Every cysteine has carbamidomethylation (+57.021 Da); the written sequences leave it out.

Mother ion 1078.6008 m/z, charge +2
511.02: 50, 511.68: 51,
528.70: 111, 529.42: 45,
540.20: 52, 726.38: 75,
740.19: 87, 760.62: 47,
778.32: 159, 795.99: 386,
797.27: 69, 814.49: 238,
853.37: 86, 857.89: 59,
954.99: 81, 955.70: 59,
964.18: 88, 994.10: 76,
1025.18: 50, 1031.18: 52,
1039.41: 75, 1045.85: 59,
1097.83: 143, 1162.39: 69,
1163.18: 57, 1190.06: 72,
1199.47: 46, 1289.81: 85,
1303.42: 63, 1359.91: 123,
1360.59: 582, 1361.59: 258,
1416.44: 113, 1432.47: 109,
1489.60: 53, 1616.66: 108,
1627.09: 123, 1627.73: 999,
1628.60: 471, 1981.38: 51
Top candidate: AIGWAIALAVHGAGQQRPPSR, probability 0.60
Precursor neutral mass: 2155.187 Da
Labelled peaks:
| m/z | ion |
|---|---|
| 1360.59 | y13+ |
| 795.99 | b8+ |
| 1361.59 | y13+ isotope |
| 778.32 | b8-H2O+ |
| 1416.44 | b15+ |
| 740.19 | y6+ |

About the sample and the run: Proteins were digested with trypsin. Instrument: LTQ Orbitrap (fragmentation by CID). Low-resolution MS/MS; allow 0.5 m/z on fragment masses.